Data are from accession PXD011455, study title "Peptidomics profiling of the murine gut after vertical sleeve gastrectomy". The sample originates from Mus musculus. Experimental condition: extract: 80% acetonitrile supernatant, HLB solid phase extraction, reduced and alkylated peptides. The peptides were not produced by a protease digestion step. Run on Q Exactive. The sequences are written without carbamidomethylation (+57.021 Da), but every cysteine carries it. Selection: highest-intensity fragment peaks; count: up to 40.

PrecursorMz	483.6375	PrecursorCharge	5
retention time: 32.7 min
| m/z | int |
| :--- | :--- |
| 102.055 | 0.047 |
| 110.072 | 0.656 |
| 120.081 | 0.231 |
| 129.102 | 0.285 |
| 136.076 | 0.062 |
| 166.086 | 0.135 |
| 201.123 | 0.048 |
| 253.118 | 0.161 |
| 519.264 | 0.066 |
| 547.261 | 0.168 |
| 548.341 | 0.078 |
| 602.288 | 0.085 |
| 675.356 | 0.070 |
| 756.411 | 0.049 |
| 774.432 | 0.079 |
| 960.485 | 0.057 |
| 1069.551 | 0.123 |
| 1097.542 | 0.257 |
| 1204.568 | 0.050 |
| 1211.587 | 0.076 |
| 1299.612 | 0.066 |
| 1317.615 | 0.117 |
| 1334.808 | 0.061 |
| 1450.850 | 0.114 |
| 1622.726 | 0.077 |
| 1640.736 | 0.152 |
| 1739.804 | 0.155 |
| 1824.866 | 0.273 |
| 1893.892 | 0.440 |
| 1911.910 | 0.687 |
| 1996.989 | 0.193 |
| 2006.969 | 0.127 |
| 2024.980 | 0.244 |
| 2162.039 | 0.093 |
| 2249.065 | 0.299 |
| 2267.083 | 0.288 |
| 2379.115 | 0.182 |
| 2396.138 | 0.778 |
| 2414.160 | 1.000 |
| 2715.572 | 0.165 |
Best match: FRGGEKVGEHNGGRDLDSLHSF (99%)
Chemical formula: C103H156N34O34
Mass error: -0.5 ppm
Explained intensity: 78%
Species: Mus musculus
Residues whose order the peaks leave open: R2-E5, G8-E9, G12-D17
Peak labels: y1 (166.09), y2 (253.12), y11(2+) (602.29), y12 (1317.62), y15 (1640.74), y16 (1739.80), y21 (2267.08), b5 (547.26), b6 (675.36), b9 (960.49), b10 (1097.54), b11 (1211.59), b17 (1824.87), b18 (1911.91), b19 (2024.98), b20 (2162.04), b21 (2249.07), y12-18 (1299.61), y15-18 (1622.73), b7-18 (756.41), b18-18 (1893.89), b19-18 (2006.97), a5 (519.26), a10 (1069.55), a19 (1996.99), parent (2414.16), internal SL (201.12), imm E (102.06), imm H (110.07), imm F (120.08)